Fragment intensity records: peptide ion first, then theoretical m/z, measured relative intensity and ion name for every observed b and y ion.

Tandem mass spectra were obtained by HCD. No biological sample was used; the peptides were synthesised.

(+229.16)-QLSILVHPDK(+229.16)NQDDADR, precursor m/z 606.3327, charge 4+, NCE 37
175.119 210 y1
358.229 50 b1
361.183 140 y3
468.230 50 y10+++
471.313 60 b2
476.210 100 y4
510.824 30 b7++
513.917 80 y11+++
546.939 10 y12+++
558.345 210 b3
559.350 50 b8++
591.237 30 y5
595.802 200 y8++
616.864 10 b9++
649.707 20 b13+++
653.315 70 y9++
671.429 380 b4
688.049 20 b14+++
701.842 999 y10++
750.071 30 b16+++
770.371 140 y11++
784.513 480 b5
819.905 50 y12++
876.447 30 y13++
883.581 290 b6
976.505 10 y15++
1402.676 20 y10

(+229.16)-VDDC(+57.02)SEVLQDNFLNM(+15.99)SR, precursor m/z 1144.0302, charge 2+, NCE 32
175.119 240 y1
262.151 160 y2
329.239 340 b1
409.186 30 y3
444.266 589 b2
523.229 30 y4
559.292 999 b3
719.323 160 b4
783.382 10 y6
806.355 180 b5
897.425 190 y7
935.398 759 b6
1012.452 30 y8
1034.466 729 b7
1140.510 40 y9
1147.550 410 b8
1253.594 40 y10
1275.609 180 b9
1352.663 30 y11
1390.636 490 b10
1504.679 230 b11
1568.737 20 y13
1651.747 90 b12
1728.768 40 y14
1764.831 60 b13
1843.795 20 y15
1878.874 40 b14
1958.822 20 y16

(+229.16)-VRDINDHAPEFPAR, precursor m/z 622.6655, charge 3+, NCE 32
175.119 178 y1
300.687 71 b3++
358.690 71 y6++
471.764 999 b6++
490.277 143 y4
540.293 321 b7++
575.812 392 b8++
600.367 71 b3
688.860 107 b10++
716.373 500 y6
762.394 71 b11++
787.410 143 y7
846.439 71 b13++
924.469 321 y8
942.521 107 b6